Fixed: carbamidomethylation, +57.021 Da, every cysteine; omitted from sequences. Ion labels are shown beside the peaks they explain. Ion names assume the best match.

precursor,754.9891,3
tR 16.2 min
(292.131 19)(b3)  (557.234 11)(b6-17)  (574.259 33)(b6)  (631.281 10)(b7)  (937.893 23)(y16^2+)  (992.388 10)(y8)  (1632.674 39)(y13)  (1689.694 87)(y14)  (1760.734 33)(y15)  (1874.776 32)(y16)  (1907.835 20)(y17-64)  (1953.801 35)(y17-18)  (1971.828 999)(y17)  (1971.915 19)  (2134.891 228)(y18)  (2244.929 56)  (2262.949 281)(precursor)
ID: GAYPNAGPIEWDSEM[Oxidation]HGMER
P(correct): 50%
Other contenders: GAYPNAGPIEWDSEMHGM[Oxidation]ER (40%)
These differ only in where the modification sits.
Protein: Uncharacterized protein (Amuc_1409, B2UKV9) | Organism: Akkermansia muciniphila | Neutral mass: 2261.945 Da

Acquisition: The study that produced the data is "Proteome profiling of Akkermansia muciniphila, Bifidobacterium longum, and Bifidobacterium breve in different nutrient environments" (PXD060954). Biological source: Akkermansia muciniphila ATCC BAA-835. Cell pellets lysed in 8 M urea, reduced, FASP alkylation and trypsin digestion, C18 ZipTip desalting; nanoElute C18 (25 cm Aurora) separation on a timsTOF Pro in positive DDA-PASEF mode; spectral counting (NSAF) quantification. Recorded for this sample: strain: ATCC BAA-835; treatment: monoculture; medium: BHI base medium; material: cell pellet; time: 24 h. The proteins had been digested by trypsin. Recorded on timsTOF Pro.